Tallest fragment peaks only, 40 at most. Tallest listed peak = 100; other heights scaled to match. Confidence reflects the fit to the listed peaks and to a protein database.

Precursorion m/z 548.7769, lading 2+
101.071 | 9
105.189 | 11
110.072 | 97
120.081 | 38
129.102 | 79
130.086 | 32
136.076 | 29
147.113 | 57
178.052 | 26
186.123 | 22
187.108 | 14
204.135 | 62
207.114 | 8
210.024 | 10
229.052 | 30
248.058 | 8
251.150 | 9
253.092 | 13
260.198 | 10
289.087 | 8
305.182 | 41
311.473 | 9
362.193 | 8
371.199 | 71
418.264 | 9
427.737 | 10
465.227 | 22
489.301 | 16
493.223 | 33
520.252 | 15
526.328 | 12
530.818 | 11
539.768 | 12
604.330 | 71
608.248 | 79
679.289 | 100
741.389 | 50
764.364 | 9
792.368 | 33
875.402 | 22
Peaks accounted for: y1 +K 147.11, y2 +G 204.14, y3 +T 305.18, y4 +L 418.26, y5 +A 489.30, y6 +D 604.33, y7 +H 741.39, y7(2+) 371.20, y8(2+) +I 427.74, b4 493.22, b5 +D 608.25, b6 +A 679.29, b7 +L 792.37, y1-18 129.10, y1-17 130.09, y2-18 186.12, y2-17 187.11, y7-18(2+) 362.19, b8-18 875.40, a4 465.23, precursor-18(2+) 539.77, int IH 251.15, int HD 253.09, Q immonium 101.07, H immonium 110.07
Proposed peptide: (pyro)-QMIHDALTGK 99%
Calculated monoisotopic mass: 1095.5383 Da | Error: +0.9 ppm | Intensity explained: 81% | Cleavages seen: 8 of 9

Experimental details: Enzyme: trypsin. Run on Q Exactive, fragmented with HCD.